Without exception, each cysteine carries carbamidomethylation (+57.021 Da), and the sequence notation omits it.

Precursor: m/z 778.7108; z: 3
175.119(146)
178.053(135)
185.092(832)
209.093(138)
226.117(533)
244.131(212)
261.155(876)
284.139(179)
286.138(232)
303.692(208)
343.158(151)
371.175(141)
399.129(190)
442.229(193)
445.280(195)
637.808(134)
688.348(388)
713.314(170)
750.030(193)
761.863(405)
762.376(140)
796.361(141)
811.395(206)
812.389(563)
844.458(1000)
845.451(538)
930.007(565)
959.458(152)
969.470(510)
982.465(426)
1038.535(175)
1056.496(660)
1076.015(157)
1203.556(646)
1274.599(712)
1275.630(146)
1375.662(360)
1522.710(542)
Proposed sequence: SPWGGDLVFTAFSGSHQDAINK (confidence 0.99)
Formula: C105H152N28O33
Mass error: +1.2 ppm
Explained intensity: 65%
Cleavages seen: 12 of 21
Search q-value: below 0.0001
Order not fixed by the main ion series: S1-P2, G4-L7, G14-H16, Q17-D18, A19-I20, N21-K22
Annotation:
b2: 185.092
y2-NH3: 244.131
y2: 261.155
internal-PW: 284.139
internal-GDL: 286.138
internal-GGDL: 343.158
b3: 371.175
y4: 445.280
y12^2+: 637.808
y6: 688.348
b7: 713.314
y14^2+: 761.863
y15^2+: 811.395
b8: 812.389
b9: 959.458
y9: 969.470
y19^2+: 982.465
y10: 1056.496
y11: 1203.556
y12: 1274.599
y13: 1375.662
y14: 1522.710

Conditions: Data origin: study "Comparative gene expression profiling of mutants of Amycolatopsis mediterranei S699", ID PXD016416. The sample analysed here came from Amycolatopsis mediterranei S699. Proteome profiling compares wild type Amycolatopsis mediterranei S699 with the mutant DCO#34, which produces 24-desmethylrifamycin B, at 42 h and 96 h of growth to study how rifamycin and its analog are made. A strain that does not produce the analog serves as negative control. The sample: material: cells. Proteolysis: trypsin. Tandem mass spectra were obtained on Q Exactive.